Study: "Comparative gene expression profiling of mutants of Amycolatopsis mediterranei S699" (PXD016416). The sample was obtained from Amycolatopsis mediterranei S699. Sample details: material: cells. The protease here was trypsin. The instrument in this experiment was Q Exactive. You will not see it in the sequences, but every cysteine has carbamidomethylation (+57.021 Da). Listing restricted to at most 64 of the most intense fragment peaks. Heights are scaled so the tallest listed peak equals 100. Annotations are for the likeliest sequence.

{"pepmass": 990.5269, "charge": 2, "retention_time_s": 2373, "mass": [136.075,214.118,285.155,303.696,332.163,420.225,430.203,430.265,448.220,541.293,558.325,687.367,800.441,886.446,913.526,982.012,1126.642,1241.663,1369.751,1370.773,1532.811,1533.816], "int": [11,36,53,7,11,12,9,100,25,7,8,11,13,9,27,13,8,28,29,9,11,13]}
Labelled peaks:
430.27	y4
558.33	y5
687.37	y6
800.44	y7
913.53	y8
1126.64	y10
1241.66	y11
1369.75	y12
1532.81	y13
214.12	b2
285.16	b3
448.22	b4
541.29	y5-NH3
430.20	b4-H2O
420.23	a4
982.01	parent-NH3 2+
136.08	imm(Y)
1533.82	y13 13C
Call: VNAYYKDNVLLEQPSVK (prob. 99%)
Modifications: none
Precursor mass error: +1.4 ppm
Intensity explained: 92%
Bonds covered: 11 of 16
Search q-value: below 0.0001
Protein match: Elongation factor Ts (tsf, A0A9R0NTU0)
Position in protein: 227-243
Protein's organism: Amycolatopsis mediterranei
Neutral mass: 1979.039 Da
Stretches of unproven order: V1-N2, N8-V9, P14-K17